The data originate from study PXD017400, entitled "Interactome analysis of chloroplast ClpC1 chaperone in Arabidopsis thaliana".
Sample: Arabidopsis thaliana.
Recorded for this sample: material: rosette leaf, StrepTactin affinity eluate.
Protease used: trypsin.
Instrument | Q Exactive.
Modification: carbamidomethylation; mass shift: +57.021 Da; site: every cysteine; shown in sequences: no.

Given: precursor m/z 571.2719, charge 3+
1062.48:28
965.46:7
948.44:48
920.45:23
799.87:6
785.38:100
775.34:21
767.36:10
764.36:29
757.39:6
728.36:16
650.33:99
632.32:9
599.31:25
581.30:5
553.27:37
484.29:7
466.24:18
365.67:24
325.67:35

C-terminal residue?
R, that is, arginine.

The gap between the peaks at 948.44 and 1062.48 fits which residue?
Spacing 114.04 -> asparagine (N), residue mass 114.04.

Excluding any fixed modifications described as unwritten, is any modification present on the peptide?
Nope.

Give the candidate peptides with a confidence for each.
  ERVVDEGYNPSYGAR - 99%

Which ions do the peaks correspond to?
325.67 = y_6(2+), 466.24 = y_4, 484.29 = b_4, 553.27 = y_5, 581.30 = b_5-H2O, 599.31 = b_5, 632.32 = y_6-H2O, 650.33 = y_6, 728.36 = b_6, 764.36 = y_7, 767.36 = b_7-H2O, 785.38 = b_7, 920.45 = a_8, 948.44 = b_8, 1062.48 = b_9

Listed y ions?
y4, y5, y6 and y7.